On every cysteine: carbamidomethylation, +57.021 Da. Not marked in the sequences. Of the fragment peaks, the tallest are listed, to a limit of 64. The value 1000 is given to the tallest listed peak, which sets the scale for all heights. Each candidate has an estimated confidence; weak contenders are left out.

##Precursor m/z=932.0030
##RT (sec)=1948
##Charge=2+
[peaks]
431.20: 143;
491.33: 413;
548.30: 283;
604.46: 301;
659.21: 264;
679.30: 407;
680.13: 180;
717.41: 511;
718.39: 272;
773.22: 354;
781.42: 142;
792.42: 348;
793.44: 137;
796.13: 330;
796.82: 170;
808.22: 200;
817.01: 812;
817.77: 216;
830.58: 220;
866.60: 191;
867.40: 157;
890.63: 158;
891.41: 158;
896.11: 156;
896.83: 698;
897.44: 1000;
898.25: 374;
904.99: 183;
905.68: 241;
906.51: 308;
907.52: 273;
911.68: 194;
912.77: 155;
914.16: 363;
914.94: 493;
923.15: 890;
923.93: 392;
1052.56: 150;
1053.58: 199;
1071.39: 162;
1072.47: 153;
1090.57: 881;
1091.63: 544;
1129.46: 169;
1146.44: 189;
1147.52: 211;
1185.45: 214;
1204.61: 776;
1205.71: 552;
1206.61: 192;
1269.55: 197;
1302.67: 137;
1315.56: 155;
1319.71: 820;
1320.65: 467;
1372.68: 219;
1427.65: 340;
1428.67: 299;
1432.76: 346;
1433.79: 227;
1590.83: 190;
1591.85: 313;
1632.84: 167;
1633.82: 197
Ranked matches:
* MVAELDNPYILITDKK, 0.99
Mods: none
Chemical formula: C84H139N19O26S
Matched intensity: 50%
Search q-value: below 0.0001
Peak identities:
- 491.33: y4
- 604.46: y5
- 717.41: y6
- 830.58: y7
- 1090.57: y9
- 1204.61: y10
- 1319.71: y11
- 1432.76: y12
- 781.42: y13^2
- 1632.84: y14
- 817.01: y14^2
- 866.60: y15^2
- 431.20: b4
- 659.21: b6
- 773.22: b7
- 1146.44: b10
- 1372.68: b12
- 1302.67: y11-NH3
- 1129.46: b10-NH3
- 923.15: parent-H2O^2
- 718.39: y6 isotope
- 1091.63: y9 isotope
- 1205.71: y10 isotope
- 1320.65: y11 isotope
- 1433.79: y12 isotope
- 1633.82: y14 isotope

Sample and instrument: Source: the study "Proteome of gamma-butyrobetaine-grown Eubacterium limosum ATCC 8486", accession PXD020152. The sample was obtained from Eubacterium limosum. Protease used: trypsin. MS used: Orbitrap Fusion. Expect fragment mass errors of up to 0.5 m/z.